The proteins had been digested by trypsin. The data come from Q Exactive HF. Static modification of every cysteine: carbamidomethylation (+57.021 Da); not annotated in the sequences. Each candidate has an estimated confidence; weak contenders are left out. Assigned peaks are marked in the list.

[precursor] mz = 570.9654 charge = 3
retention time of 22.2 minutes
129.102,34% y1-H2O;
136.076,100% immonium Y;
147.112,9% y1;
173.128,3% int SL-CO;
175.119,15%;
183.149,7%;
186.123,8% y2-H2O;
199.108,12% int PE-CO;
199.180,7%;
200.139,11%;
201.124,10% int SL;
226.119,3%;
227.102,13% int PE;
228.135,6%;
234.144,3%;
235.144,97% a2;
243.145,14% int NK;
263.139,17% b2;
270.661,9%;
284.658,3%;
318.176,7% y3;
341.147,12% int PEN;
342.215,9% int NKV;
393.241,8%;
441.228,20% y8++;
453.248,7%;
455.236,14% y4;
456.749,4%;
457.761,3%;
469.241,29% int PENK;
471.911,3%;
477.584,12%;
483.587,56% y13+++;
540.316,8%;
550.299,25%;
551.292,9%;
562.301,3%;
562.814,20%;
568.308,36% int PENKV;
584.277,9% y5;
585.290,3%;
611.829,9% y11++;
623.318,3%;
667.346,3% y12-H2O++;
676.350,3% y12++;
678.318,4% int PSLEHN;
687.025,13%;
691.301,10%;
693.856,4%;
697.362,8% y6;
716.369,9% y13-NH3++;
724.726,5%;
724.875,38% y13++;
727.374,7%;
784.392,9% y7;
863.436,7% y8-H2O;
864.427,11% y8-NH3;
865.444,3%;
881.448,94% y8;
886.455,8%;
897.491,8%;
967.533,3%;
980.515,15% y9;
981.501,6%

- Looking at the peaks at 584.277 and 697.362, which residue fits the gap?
  Observed difference: 113.085. Matching residue: leucine or isoleucine (L/I). Residue mass: 113.084.

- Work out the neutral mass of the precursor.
  Applying (m/z − 1.00728) × 3 yields 1709.874 Da.

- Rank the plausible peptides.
  VYPENKVPSLEHNGK
Confidence: 99%
Not ruled out: n/a